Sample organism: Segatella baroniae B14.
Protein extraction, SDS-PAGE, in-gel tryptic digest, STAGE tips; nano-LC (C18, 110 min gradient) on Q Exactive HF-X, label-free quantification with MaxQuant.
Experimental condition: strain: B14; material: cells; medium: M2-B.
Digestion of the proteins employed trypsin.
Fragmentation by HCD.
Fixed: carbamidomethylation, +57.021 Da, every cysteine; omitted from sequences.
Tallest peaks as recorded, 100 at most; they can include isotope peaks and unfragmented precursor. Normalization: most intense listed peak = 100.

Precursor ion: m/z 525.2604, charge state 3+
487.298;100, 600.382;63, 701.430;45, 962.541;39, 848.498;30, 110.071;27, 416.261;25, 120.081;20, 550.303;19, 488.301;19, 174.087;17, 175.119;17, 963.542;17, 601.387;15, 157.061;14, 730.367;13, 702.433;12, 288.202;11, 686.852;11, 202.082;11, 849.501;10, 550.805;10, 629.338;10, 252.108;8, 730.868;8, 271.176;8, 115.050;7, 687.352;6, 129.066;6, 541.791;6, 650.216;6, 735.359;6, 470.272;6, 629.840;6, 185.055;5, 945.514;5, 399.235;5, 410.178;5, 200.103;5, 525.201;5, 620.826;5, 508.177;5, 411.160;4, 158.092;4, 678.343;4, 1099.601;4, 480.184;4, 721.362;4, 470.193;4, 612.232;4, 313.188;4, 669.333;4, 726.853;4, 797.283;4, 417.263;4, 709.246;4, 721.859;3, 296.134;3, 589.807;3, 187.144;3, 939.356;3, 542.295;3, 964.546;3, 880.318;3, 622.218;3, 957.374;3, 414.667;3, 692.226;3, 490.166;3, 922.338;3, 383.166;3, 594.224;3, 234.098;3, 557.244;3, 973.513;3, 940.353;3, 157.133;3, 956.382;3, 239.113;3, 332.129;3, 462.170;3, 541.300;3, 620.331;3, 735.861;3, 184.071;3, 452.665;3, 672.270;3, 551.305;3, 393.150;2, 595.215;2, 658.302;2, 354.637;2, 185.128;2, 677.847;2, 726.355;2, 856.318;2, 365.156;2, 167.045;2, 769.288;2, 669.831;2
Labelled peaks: {"487.298": "y4", "600.382": "y5", "701.430": "y6", "962.541": "y8", "848.498": "y7", "110.071": "imm. H", "416.261": "y3", "120.081": "imm. F", "550.303": "y9++", "488.301": "y4 13C", "174.087": "a2", "175.119": "y1", "963.542": "y8 13C", "601.387": "y5 13C", "730.367": "y13++", "702.433": "y6 13C", "288.202": "y2", "686.852": "y12++", "202.082": "b2", "849.501": "y7 13C", "550.805": "y9++ 13C", "629.338": "y11++", "252.108": "int. HN", "730.868": "y13++ 13C", "271.176": "y2-NH3", "687.352": "y12++ 13C", "541.791": "y9-NH3++", "470.272": "y4-NH3", "629.840": "y11++ 13C", "185.055": "b2-NH3", "945.514": "y8-NH3", "399.235": "y3-NH3", "410.178": "int. GTHN", "200.103": "int. AQ", "620.826": "y11-NH3++", "411.160": "int. N[+0.9840]GTH", "158.092": "y1-NH3", "678.343": "y12-NH3++", "1099.601": "y9", "721.362": "y13-H2O++", "612.232": "b6", "313.188": "int. IAQ", "417.263": "y3 13C", "709.246": "b7-NH3", "721.859": "y13-H2O++ 13C", "296.134": "int. GTH", "542.295": "y9-NH3++ 13C", "964.546": "y8 13C2", "957.374": "b9-NH3", "594.224": "b6-H2O", "157.133": "int. IA-CO", "956.382": "b9-H2O", "239.113": "int. TH", "541.300": "y9-H2O++", "620.331": "y11-H2O++", "184.071": "b2-H2O", "551.305": "y9++ 13C2", "595.215": "b6-NH3", "354.637": "b7-H2O++", "185.128": "int. IA", "677.847": "y12-H2O++", "856.318": "b8-NH3"}
Best match: NSN[+0.9840]GTHNFTIAQLR (confidence 99%)
Modifications: deamidation on N3
Molecular formula: C66H104N22O23
Calculated mass: 1572.7645 Da
Mass error: -3.2 ppm
Share of listed intensity explained: 84%
Source protein: Putative immunoreactive 43 kDa antigen PG32 (PBR_2501, D8DZE1)
Position in protein: 203-216
Protein's organism: Segatella baroniae
Residues whose order the peaks leave open: G4-T5